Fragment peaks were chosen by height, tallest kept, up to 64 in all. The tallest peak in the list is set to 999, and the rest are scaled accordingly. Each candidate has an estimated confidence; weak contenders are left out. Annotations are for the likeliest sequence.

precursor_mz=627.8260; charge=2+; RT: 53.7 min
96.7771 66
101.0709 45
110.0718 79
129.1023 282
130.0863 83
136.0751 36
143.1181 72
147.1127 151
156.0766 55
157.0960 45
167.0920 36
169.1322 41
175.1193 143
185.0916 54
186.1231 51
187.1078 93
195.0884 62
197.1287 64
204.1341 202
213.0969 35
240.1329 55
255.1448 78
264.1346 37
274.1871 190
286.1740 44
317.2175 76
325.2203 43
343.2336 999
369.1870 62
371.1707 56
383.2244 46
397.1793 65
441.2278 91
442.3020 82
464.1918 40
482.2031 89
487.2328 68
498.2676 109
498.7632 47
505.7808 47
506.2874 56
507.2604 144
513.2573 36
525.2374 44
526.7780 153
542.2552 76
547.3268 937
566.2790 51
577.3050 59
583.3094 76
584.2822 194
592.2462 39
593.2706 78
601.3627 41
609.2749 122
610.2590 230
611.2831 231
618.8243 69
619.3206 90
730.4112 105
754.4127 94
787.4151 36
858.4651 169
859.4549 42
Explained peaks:
m/z 175.1193: y1
m/z 274.1871: y2
m/z 601.3627: y5
m/z 730.4112: y6
m/z 858.4651: y7
m/z 498.2676: y8 2+
m/z 526.7780: y9 2+
m/z 577.3050: y10 2+
m/z 397.1793: b4
m/z 525.2374: b5
m/z 185.0916: b2-H2O
m/z 369.1870: a4
m/z 618.8243: prec-H2O 2+
m/z 619.3206: prec-NH3 2+
m/z 101.0709: Q immonium
m/z 110.0718: H immonium
Hits:
- TTGHQEVVEVR | 0.99
Molecular formula: C52H87N17O19
Monoisotopic mass: 1253.6364 Da
Precursor mass error: +0.8 ppm
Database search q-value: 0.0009
Cleavage: one end was not made by the enzyme

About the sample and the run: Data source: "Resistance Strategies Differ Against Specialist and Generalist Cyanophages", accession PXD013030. Conditions of this sample: organism: Synechococcus; treatment: cyanophage infection. The proteins had been digested by trypsin. Instrument = Q Exactive; fragmentation = HCD.